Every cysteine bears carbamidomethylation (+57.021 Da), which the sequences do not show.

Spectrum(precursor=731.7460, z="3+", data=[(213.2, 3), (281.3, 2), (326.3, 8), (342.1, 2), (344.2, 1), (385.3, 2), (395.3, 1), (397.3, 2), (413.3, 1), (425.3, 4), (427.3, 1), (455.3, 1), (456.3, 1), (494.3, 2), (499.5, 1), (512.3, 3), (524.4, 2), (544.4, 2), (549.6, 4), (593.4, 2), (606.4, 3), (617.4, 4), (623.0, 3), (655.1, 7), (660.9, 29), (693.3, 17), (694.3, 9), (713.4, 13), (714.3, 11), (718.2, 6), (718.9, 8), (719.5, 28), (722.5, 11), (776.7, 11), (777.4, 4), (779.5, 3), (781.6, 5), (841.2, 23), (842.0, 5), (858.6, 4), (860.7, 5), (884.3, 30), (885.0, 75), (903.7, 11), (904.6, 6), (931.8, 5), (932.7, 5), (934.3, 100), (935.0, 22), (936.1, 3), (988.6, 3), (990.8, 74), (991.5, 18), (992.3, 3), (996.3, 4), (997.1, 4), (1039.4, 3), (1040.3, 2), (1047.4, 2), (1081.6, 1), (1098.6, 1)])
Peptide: VLIVSEDPELPYMR[+6.0201]PPLSK[+4.0251]
ID confidence: very strong
Mods: a heavy SILAC label on R14 and a SILAC label on K19
Calculated monoisotopic mass: 2192.2160 Da
Precursor error: +0.1 ppm
Explained intensity: 53%
Bonds covered: 7 of 18
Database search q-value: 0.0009
Observed mass: 2192.216 Da
Annotated peaks: 213.2: b2; 326.3: b3; 397.3: a4; 425.3: b4; 512.3: b5; 606.4: y10²⁺; 719.5: y12²⁺; 776.7: y13²⁺; 841.2: y14²⁺; 885.0: y15²⁺; 934.3: y16²⁺; 990.8: y17²⁺

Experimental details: The sample derives from Homo sapiens. Sample conditions: strain: 293T; material: cell lysate; extract: streptavidin affinity purification. Protein cleavage by trypsin. Analysis was carried out on LTQ Orbitrap Velos. The fragment scans are low resolution (about ±0.5 m/z).